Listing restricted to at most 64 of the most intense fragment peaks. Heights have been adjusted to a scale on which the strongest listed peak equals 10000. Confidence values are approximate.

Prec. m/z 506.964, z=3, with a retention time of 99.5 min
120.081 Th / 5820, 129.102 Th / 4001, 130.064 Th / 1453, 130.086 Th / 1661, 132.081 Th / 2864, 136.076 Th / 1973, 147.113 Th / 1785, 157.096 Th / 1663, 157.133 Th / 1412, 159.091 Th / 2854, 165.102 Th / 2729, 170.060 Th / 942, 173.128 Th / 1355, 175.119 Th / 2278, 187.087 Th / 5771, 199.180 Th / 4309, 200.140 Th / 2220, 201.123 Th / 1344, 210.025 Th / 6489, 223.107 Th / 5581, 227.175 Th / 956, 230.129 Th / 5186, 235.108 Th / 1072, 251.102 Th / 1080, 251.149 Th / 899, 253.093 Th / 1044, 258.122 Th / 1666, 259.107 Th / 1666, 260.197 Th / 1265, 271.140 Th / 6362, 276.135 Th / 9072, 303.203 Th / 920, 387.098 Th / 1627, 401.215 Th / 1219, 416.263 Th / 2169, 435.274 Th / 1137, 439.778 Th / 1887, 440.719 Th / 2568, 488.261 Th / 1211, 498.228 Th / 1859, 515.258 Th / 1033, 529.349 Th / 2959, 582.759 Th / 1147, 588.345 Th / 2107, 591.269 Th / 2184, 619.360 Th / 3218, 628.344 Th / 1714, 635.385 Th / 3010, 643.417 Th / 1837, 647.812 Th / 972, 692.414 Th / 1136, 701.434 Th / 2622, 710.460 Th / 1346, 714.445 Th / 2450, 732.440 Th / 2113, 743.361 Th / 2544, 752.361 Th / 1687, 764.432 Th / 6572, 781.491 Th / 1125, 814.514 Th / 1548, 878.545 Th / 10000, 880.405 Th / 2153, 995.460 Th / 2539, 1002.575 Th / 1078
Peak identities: 147.113 -> y1, 260.197 -> y2, 710.460 -> y6, 781.491 -> y7, 878.545 -> y8, 439.778 -> y8^2, 258.122 -> b2, 129.102 -> y1-H2O, 130.086 -> y1-NH3, 515.258 -> b10-H2O^2, 230.129 -> a2, 159.091 -> Imm-W
Best hit: AWGVNLPAHTVIIK
Confidence: probable, 90%
PTMs: none
Chemical formula: C72H115N19O17
Calculated mass: 1517.8718 Da
Matched intensity: 21%
From protein: U5 small nuclear ribonucleoprotein 200 kDa helicase (SNRNP200, O75643)
Measured neutral mass: 1517.870 Da
Order not fixed by the main ion series: A1-W2, G3-L6, H9-I12

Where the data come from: Sample organism: Homo sapiens. The study asks how the antiviral protein viperin affects cholesterol biosynthesis and which proteins it binds. FLAG-tagged viperin or empty vector was expressed in HEK293T cells, and anti-FLAG immunoprecipitates were analysed by label-free proteomics in triplicate to define the viperin interactome. Conditions of this sample: strain: HEK293T; material: cells; genotype: 3x-FLAG empty vector; treatment: anti-FLAG pull-down; extract: anti-FLAG immunoprecipitation. Peptides were produced with trypsin as the protease. Instrument: Orbitrap Fusion, HCD.